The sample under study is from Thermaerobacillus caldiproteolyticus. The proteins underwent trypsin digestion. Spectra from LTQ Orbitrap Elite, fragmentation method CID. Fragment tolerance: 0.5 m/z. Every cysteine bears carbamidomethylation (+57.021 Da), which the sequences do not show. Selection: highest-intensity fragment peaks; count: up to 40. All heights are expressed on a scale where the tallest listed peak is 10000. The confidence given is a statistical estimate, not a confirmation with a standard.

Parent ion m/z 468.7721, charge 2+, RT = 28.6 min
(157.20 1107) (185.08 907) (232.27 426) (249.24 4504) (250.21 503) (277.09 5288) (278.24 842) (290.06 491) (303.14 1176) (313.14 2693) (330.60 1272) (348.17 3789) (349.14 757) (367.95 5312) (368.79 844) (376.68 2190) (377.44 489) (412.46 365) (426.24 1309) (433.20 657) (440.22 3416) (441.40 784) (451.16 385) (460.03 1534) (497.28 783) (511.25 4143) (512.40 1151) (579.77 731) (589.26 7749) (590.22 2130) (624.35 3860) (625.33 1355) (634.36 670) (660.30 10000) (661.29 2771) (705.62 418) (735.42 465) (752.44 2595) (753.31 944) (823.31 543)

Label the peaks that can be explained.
{"232.27": "y2+ +GR", "303.14": "y3+ +A", "440.22": "y4+ +H", "511.25": "y5+ +A", "624.35": "y6+ +L", "752.44": "y7+ +Q", "376.68": "y7++", "433.20": "y8++ +I", "185.08": "b2+ +AI", "313.14": "b3+ +Q", "426.24": "b4+ +L", "497.28": "b5+ +A", "634.36": "b6+ +H", "735.42": "y7-NH3+", "157.20": "a2+", "460.03": "parent-H2O++", "441.40": "y4+ 13C", "512.40": "y5+ 13C", "625.33": "y6+ 13C", "753.31": "y7+ 13C"}

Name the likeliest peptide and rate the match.
AIQLAHAGR [99%]